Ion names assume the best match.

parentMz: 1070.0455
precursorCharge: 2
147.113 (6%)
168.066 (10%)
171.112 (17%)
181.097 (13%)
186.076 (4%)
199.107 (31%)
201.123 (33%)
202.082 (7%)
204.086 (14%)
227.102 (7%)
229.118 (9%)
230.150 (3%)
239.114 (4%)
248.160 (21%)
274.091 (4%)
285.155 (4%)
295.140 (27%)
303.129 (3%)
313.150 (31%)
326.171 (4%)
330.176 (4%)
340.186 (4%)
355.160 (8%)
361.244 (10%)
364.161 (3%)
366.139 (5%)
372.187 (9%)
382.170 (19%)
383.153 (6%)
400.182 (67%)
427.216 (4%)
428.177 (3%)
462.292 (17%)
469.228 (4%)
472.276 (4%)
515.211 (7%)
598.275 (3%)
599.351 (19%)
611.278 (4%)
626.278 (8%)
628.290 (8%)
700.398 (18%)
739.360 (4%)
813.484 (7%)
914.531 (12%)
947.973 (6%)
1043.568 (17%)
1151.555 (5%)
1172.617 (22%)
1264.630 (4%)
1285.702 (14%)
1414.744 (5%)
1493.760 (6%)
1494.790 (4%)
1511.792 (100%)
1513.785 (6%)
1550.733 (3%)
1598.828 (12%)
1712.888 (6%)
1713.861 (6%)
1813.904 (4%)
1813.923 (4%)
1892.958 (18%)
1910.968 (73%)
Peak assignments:
| m/z | ion |
|---|---|
| 147.113 | y1 +K |
| 248.160 | y2 +T |
| 361.244 | y3 +I |
| 462.292 | y4 +T |
| 599.351 | y5 +H |
| 700.398 | y6 +T |
| 813.484 | y7 +L |
| 914.531 | y8 +T |
| 1043.568 | y9 +E |
| 1172.617 | y10 +E |
| 1285.702 | y11 +L |
| 1414.744 | y12 +E |
| 1511.792 | y13 +P |
| 1598.828 | y14 +S |
| 1813.923 | y16 +TN |
| 1910.968 | y17 +P |
| 229.118 | b2 +DI |
| 326.171 | b3 +P |
| 427.216 | b4 +T |
| 628.290 | b6 +NS |
| 230.150 | y2-H2O |
| 1892.958 | y17-H2O |
| 201.123 | a2 |
| 171.112 | int(PT-CO) |
| 181.097 | int(PT-H2O) |
| 199.107 | int(PT) |
| 202.082 | int(NS) |
| 227.102 | int(PE) |
| 239.114 | int(TH) |
| 295.140 | int(PTN-H2O) |
| 303.129 | int(TNS) |
| 313.150 | int(PTN) |
| 340.186 | int(PEL) |
| 400.182 | int(PTNS) |
| 428.177 | int(NSPE) |
| 469.228 | int(PELE) |
| 598.275 | int(PELEE) |
| 626.278 | int(PTNSPE) |
Likeliest peptide: DIPTNSPELEETLTHTITK - firm, 99%
Mass error: +1.0 ppm; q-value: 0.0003; From protein: Kininogen-1 (KNG1, P01042); Residues: 270-288; Organism: Homo sapiens; Observed mass: 2138.076 Da; Residues whose order the peaks leave open: D1-I2

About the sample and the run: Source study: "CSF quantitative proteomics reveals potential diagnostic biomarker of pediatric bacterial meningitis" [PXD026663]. Species: Homo sapiens. Conditions of this sample: material: cerebrospinal fluid. The protease used was trypsin. MS used: Q Exactive. Note that fragments of known charge are reported as if singly charged.